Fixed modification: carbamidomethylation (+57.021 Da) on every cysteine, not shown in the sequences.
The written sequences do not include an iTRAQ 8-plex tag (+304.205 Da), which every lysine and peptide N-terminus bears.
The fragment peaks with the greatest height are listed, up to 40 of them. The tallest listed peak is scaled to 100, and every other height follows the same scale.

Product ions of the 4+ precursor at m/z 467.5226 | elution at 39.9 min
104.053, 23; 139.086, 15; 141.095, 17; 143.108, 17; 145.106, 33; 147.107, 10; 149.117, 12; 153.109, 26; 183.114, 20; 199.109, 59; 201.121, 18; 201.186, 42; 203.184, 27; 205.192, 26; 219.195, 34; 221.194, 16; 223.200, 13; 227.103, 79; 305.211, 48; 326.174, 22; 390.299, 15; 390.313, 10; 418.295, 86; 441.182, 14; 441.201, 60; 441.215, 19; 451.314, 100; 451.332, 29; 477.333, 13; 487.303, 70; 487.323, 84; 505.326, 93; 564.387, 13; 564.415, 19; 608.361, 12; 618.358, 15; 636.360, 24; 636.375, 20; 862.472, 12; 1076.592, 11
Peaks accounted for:
y1 +K	451.31
b1 +I	418.30
b2 +S	505.33
b3 +M	636.38
b5 +PE	862.47
b2-H2O	487.32
b3-H2O	618.36
a1	390.30
a2	477.33
imm(M)	104.05
tag ion	305.21
First choice: ISMPEVDLNLK
Assignment confidence: 85%
Could also be: none found
Modifications: only the fixed ones | Formula: C69[13C]14H143N19[15N]2O24S | Precursor mass error: -7.1 ppm | Cleavages seen: 5 of 10 | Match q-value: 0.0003 | Organism: Felis catus | Observed mass: 1866.061 Da | Order not shown by the fragments: P4-E5, V6-L10

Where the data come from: The sample under study is from Felis catus. Experimental condition: time: 7 days post-infection. Protein cleavage by trypsin. Measured on TripleTOF 5600.